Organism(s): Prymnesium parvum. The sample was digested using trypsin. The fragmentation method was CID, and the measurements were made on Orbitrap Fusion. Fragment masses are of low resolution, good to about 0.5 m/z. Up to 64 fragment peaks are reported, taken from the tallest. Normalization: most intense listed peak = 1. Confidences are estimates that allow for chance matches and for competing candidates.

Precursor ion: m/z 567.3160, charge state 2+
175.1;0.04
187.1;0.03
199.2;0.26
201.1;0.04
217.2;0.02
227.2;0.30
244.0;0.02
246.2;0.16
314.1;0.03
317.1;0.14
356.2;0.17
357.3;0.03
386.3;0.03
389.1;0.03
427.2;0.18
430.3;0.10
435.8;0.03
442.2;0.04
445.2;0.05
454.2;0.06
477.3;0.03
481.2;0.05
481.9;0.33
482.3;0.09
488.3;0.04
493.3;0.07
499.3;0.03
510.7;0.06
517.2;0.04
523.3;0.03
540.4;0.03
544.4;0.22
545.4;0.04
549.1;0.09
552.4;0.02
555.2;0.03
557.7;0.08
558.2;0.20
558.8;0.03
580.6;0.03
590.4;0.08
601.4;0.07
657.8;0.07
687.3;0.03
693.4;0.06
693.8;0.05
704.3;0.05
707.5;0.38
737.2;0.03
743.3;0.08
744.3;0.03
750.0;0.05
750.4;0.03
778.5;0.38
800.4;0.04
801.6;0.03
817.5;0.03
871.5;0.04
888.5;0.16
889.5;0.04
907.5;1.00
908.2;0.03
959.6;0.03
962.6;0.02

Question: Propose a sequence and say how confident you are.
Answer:
1. LLEAYNLAAR 99%

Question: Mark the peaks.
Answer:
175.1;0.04 y1
187.1;0.03 ?
199.2;0.26 a2
201.1;0.04 ?
217.2;0.02 ?
227.2;0.30 b2
244.0;0.02 ?
246.2;0.16 y2
314.1;0.03 ?
317.1;0.14 y3
356.2;0.17 b3
357.3;0.03 b3 isotope
386.3;0.03 ?
389.1;0.03 ?
427.2;0.18 b4
430.3;0.10 y4
435.8;0.03 ?
442.2;0.04 ?
445.2;0.05 ?
454.2;0.06 ?
477.3;0.03 ?
481.2;0.05 ?
481.9;0.33 ?
482.3;0.09 ?
488.3;0.04 ?
493.3;0.07 ?
499.3;0.03 ?
510.7;0.06 ?
517.2;0.04 ?
523.3;0.03 ?
540.4;0.03 ?
544.4;0.22 y5
545.4;0.04 y5 isotope
549.1;0.09 ?
552.4;0.02 ?
555.2;0.03 ?
557.7;0.08 ?
558.2;0.20 p-H2O 2+
558.8;0.03 ?
580.6;0.03 ?
590.4;0.08 b5
601.4;0.07 ?
657.8;0.07 ?
687.3;0.03 b6-NH3
693.4;0.06 ?
693.8;0.05 ?
704.3;0.05 b6
707.5;0.38 y6
737.2;0.03 ?
743.3;0.08 ?
744.3;0.03 ?
750.0;0.05 ?
750.4;0.03 ?
778.5;0.38 y7
800.4;0.04 b7-NH3
801.6;0.03 b7-NH3 isotope
817.5;0.03 b7
871.5;0.04 b8-NH3
888.5;0.16 b8
889.5;0.04 ?
907.5;1.00 y8
908.2;0.03 ?
959.6;0.03 b9
962.6;0.02 ?

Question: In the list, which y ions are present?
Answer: y1, y2, y3, y4, y5, y6, y7 and y8.